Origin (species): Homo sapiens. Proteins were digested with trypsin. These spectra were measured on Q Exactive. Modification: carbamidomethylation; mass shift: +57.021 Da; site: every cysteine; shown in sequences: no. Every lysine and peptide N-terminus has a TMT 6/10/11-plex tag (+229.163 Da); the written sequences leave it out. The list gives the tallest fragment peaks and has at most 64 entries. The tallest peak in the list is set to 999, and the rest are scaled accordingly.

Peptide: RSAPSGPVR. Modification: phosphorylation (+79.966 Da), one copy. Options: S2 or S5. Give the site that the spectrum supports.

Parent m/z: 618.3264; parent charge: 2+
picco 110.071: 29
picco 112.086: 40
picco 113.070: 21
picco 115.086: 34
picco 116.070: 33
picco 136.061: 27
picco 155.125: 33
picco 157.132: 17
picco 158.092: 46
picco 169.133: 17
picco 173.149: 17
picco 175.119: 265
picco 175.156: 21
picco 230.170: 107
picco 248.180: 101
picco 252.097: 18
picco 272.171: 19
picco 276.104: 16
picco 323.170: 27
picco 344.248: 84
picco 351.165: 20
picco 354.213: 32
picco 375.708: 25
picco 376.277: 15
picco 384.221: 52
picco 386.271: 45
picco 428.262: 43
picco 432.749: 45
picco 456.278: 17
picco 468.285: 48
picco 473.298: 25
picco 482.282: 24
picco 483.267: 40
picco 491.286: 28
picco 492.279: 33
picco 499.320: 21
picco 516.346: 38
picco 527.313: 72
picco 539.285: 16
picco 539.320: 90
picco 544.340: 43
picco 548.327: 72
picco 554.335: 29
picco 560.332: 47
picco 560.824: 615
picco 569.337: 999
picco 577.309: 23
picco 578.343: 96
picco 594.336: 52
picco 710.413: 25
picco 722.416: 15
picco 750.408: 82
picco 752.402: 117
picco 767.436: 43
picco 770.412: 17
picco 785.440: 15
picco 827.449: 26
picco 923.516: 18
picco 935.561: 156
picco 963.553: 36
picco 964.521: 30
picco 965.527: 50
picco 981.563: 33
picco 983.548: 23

Modification at S5 explains b2+ at 473.298 and b3+ at 544.340; modification at S2 does not. The modification is on S5: RSAPS(ph)GPVR.

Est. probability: 0.99
What each peak is: 112.09 is imm. R-NH3; 158.09 is y1-NH3+; 175.12 is y1+; 230.17 is intact tag; 354.21 is y3-NH3+; 384.22 is b6-H3PO4++; 386.27 is b1+; 428.26 is y4+; 432.75 is b7-H3PO4++; 456.28 is b2-NH3+; 473.30 is b2+; 482.28 is b8-H3PO4++; 516.35 is a3+; 527.31 is b3-NH3+; 544.34 is b3+; 569.34 is prec-H3PO4++; 594.34 is y6-H3PO4+; 710.41 is b5-H3PO4+; 752.40 is y8-H3PO4+; 767.44 is b6-H3PO4+; 963.55 is b8-H3PO4+